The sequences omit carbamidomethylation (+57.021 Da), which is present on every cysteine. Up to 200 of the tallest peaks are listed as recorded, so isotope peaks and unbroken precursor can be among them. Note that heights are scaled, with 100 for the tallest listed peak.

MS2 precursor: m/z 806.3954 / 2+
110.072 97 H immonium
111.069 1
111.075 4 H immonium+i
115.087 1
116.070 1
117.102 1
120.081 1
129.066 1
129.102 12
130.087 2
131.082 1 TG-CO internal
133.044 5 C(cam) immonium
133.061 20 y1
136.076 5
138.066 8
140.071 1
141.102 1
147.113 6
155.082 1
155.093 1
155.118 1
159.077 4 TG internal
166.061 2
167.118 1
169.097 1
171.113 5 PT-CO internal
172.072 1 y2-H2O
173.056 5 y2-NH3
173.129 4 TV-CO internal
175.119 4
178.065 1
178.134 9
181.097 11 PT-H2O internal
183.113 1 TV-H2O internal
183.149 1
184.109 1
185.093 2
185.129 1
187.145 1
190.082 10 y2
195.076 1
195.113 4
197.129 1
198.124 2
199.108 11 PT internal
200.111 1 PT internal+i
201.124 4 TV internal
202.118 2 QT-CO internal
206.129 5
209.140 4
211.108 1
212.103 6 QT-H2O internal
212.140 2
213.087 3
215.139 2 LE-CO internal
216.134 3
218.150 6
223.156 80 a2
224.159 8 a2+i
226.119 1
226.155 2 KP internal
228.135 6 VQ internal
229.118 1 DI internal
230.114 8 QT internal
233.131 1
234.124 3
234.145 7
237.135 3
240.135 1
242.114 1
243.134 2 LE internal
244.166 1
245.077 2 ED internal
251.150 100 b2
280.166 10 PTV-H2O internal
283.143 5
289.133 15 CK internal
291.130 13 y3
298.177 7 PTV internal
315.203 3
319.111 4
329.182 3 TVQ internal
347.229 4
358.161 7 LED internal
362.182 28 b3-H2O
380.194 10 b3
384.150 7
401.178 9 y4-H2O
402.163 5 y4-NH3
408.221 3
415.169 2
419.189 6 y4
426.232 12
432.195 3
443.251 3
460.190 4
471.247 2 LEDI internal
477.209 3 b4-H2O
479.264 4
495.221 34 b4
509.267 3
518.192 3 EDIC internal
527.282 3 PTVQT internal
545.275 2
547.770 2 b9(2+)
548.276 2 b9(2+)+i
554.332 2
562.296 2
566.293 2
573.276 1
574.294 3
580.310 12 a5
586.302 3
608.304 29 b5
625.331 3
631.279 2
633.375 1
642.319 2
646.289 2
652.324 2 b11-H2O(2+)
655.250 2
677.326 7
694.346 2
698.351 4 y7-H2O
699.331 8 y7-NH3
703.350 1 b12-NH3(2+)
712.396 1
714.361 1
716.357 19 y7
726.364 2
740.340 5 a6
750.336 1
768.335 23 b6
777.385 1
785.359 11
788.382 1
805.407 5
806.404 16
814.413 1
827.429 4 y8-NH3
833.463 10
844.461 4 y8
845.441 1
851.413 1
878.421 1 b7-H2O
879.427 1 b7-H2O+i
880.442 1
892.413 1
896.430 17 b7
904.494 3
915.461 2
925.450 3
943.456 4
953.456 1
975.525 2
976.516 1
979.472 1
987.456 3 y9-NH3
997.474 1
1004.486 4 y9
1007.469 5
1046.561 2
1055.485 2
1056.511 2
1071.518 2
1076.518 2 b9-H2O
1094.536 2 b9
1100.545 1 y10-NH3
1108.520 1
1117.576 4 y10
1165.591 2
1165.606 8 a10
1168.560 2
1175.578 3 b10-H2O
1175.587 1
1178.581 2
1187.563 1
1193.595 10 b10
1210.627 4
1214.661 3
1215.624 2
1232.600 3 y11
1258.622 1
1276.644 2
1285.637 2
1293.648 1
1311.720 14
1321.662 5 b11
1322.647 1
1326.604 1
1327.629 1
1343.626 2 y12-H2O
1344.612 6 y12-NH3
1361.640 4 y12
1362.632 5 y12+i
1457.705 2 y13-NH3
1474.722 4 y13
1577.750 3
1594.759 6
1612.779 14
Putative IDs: {"HLEDICKPTVQTGN": 0.99}
Mods: only the fixed ones
Molecular formula: C67H110N20O24S
Calculated monoisotopic mass: 1610.7723 Da
Mass error: +2.5 ppm
Explained intensity: 68%
Cleavages seen: 12 of 13
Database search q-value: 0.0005
Measured neutral mass: 1610.776 Da
Cleavage: one end was not made by the enzyme
Order not shown by the fragments: P8-T9

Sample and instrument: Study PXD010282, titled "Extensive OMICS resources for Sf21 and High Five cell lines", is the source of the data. The study's record names Spodoptera frugiperda and Trichoplusia ni. Sample conditions: strain: Sf21; material: cells; extract: tryptic peptides, high pH reversed-phase prefractionated; method: MaxQuant Andromeda peak list, HCD FTMS. Protein digestion was performed with trypsin. Fragment m/z values are singly charged equivalents where a charge could be assigned, and as recorded otherwise.